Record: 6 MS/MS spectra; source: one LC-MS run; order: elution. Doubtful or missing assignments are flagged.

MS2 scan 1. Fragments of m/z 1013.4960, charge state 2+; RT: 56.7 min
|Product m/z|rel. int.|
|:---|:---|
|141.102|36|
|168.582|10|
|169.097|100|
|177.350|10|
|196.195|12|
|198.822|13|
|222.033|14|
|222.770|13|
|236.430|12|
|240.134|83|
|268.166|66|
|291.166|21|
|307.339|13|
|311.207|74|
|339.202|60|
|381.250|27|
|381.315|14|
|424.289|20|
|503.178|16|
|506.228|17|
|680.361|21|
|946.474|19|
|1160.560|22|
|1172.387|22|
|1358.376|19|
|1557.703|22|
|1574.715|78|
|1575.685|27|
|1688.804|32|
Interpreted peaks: a2+ 141.10, b2+ 169.10, b3+ 240.13, PAV internal 268.17, y2+ 291.17, a4+ 311.21, b4+ 339.20, PAVL internal 381.25, y5+ 680.36, y9+ 1160.56, y13+ 1574.72
Proposed peptide: APAVLGNNEVDEHFELSK[+57.0215], 15%; APAVLGNNEVDEHFE[+57.0215]LSK, 15%
Localization is not certain.

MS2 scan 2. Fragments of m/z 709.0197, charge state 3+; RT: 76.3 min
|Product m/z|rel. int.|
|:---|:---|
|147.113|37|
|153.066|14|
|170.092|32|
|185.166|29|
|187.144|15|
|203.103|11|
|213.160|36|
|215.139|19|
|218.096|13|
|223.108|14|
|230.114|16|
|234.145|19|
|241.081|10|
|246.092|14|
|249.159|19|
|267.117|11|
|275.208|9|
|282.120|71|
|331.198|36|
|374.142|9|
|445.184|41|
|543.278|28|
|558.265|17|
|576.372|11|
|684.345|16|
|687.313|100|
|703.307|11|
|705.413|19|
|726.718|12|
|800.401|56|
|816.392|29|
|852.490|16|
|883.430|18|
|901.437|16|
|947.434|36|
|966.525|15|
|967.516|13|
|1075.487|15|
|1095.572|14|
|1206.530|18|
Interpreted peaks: y1+ 147.11, LT-CO internal 187.14, LT internal 215.14, y2+ 275.21, b2+ 282.12, b3+ 445.18, b4+ 558.27, y5+ 576.37, b5+ 687.31, y6+ 705.41, b6+ 800.40, y7+ 852.49, b7-H2O+ 883.43, b7+ 901.44, y8+ 966.53, y9+ 1095.57
Proposed peptide: [+57.0215]-SHYIELTEENFESTIKK, 55%; SH[+57.0215]YIELTEENFESTIKK, 15%
Localization is not certain.

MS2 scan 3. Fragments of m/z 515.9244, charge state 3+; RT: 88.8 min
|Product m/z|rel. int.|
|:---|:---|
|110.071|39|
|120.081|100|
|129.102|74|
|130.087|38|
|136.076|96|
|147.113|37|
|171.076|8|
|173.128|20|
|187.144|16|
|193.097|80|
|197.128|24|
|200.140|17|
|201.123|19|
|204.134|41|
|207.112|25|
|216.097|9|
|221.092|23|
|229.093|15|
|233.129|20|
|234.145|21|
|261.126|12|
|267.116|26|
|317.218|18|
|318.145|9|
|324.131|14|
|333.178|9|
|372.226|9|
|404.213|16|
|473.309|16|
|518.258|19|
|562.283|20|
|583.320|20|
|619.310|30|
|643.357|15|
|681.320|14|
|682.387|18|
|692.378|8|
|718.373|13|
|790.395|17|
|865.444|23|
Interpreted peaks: imm F 120.08, y1-H2O+ 129.10, y1-NH3+ 130.09, imm Y 136.08, y1+ 147.11, LS-CO internal 173.13, a2+ 193.10, LS internal 201.12, TN internal 216.10, b2+ 221.09, PY-CO internal 233.13, PY internal 261.13, y2+ 333.18, y3+ 404.21, b5+ 518.26, y5+ 619.31, b6+ 681.32, y6+ 718.37, y7+ 865.44
Proposed peptide: GYLSPYFVTNAE[+57.0215]K, 75%

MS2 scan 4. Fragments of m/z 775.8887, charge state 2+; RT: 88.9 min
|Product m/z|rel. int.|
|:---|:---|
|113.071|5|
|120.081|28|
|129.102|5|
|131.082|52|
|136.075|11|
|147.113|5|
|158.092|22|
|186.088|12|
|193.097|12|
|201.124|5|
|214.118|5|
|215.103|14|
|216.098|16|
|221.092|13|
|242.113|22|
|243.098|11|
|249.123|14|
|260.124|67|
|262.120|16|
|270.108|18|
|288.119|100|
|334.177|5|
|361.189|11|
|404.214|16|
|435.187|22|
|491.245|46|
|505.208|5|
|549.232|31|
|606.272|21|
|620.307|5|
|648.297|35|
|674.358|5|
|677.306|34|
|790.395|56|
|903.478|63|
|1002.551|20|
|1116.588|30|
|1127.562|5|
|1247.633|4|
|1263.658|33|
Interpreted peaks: imm F 120.08, y1-H2O+ 129.10, a1+ 131.08, y1+ 147.11, NV internal 214.12, SGA internal 216.10, a2+ 260.12, FN internal 262.12, b2-H2O+ 270.11, b2+ 288.12, FNV internal 361.19, y4+ 404.21, b3+ 435.19, y5+ 491.25, b4+ 549.23, y6+ 606.27, a5+ 620.31, b5+ 648.30, y7+ 677.31, y8+ 790.40, y9+ 903.48, y10+ 1002.55, y11+ 1116.59, y12+ 1263.66
Proposed peptide: [+57.0215]-TEFNVILADSGAEK, 50%; TE[+57.0215]FNVILADSGAEK, 20%
Localization is not certain.

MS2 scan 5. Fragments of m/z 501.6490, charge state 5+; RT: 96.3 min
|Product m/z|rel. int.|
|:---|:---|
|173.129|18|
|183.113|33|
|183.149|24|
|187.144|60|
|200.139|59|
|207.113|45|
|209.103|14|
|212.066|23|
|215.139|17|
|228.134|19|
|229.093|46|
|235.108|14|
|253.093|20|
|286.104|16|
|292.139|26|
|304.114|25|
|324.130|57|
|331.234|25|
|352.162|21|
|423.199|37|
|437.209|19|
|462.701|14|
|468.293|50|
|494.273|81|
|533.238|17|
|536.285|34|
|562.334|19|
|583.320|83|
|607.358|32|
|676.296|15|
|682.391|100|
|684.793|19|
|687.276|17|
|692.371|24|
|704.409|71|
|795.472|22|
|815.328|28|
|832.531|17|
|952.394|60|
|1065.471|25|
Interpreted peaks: y6+++ 228.13, SES-H2O internal 286.10, SES internal 304.11, DHA internal 324.13, y3+ 331.23, VDH internal 352.16, VDHA internal 423.20, y4+ 468.29, b8++ 533.24, y5+ 583.32, y6+ 682.39, b11++ 684.79, b5+ 687.28, y7+ 795.47, b6+ 815.33, b7+ 952.39, b8+ 1065.47
Proposed peptide: [+57.0215]-AYEHEQHISESINNIVDHAIK, 30%; AYEH[+57.0215]EQHISESINNIVDHAIK, 25%; AYEHE[+57.0215]QHISESINNIVDHAIK, 10%; AYE[+57.0215]HEQHISESINNIVDHAIK, 10%
Localization is not certain.

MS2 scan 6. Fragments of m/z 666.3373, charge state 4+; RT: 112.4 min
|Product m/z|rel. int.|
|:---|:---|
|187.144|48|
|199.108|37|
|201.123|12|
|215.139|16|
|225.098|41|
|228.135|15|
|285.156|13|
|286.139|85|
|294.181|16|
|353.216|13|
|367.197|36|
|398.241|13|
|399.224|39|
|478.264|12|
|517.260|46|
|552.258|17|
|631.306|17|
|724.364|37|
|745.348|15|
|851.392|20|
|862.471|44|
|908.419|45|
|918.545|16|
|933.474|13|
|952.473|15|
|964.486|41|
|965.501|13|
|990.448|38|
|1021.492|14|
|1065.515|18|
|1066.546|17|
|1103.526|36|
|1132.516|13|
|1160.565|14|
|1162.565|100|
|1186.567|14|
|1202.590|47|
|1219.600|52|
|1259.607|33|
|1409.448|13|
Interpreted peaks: b2+ 225.10, GVQ internal 285.16, y2+ 367.20, IGVQ internal 398.24, EIGV internal 399.22, b10++ 552.26, y4+ 631.31, y5+ 745.35, y6+ 908.42, y7+ 1021.49, b10+ 1103.53, b11+ 1202.59, y9+ 1219.60
Proposed peptide: SHNQHSIEIGVQIPTIYNTYYK[+57.0215], 25%

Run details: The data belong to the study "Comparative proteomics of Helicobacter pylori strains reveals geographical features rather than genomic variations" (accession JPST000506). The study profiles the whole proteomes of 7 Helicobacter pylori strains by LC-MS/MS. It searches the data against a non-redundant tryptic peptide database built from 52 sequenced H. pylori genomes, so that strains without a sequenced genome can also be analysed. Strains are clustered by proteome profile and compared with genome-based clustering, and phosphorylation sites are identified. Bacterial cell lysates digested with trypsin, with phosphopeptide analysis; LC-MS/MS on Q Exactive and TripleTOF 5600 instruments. Experimental condition: organism: Helicobacter pylori. Enzyme used for proteolysis: trypsin.